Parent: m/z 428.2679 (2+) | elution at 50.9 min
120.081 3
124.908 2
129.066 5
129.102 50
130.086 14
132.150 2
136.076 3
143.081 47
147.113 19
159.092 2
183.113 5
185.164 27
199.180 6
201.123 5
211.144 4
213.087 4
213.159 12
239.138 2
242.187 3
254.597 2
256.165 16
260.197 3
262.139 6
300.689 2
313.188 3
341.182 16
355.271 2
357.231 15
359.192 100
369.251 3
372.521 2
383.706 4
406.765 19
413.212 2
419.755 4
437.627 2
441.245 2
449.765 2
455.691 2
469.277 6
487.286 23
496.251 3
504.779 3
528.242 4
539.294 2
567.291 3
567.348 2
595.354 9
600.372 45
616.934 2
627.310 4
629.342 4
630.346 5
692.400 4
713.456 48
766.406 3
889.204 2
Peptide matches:
- [+43.0058]-VLLKPDK	0.45
- [+43.0058]-VILKPDK	0.45
Measured neutral mass: 854.521 Da
Peak annotations, taking the likeliest candidate: y1 = 147.113 | y2 = 262.139 | y3 = 359.192 | y4 = 487.286 | y5 = 600.372 | y5²⁺ = 300.689 | y6 = 713.456 | y6²⁺ = 357.231 | b1 = 143.081 | b2 = 256.165 | b3 = 369.251 | y1-H2O = 129.102 | y1-NH3 = 130.086 | y3-H2O = 341.182 | y4-H2O = 469.277 | b6-NH3 = 692.400 | parent-NH3²⁺ = 419.755 | internal-PD = 213.087 | internal-LK = 242.187 | internal-LLK = 355.271

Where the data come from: The sample originates from Trichoplusia ni. Recorded for this sample: strain: High Five cells; material: purified recombinant human UBR4/KCMF1/CALM1 complex with copurified insect proteins; extract: HisTrap affinity and size-exclusion purification. Digestion of the proteins employed trypsin. Precursors were fragmented using HCD; instrument: Orbitrap Exploris 480.